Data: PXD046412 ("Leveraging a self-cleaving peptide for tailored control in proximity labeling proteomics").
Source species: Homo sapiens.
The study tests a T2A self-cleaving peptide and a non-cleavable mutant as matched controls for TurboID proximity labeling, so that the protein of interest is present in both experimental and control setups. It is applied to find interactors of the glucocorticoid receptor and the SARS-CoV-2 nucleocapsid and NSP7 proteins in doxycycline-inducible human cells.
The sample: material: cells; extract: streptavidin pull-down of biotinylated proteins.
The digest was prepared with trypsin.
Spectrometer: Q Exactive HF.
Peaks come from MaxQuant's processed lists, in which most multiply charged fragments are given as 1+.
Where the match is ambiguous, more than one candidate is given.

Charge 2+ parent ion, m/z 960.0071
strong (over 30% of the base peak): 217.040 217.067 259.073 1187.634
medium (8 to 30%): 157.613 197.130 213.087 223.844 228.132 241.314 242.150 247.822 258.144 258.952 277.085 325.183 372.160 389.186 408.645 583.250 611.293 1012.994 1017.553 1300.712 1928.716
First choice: EM(+15.99)LQTLGLASIDELIEK
Probability correct: 0.90
Other possibilities: none found
Chemical formula: C83H143N19O30S | Theoretical neutral mass: 1917.9969 Da | Mass error: +1.4 ppm | Cleavages seen: 4 of 16 | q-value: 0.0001 | Taxon: Homo sapiens | Neutral mass: 1918.000 Da | Order not shown by the fragments: E1-M2, L3-T5, G7-L8, A9-K17
Assignments:
- y9+, 1017.553
- y11+, 1187.634
- y12+, 1300.712
- b2+, 277.085
- y2-H2O+, 258.144
- b2-CH4SO+, 213.087
- b2-H2O+, 259.073
- b3-H2O+, 372.160
- GLA internal, 242.150
- M(+15.99)LQ internal, 389.186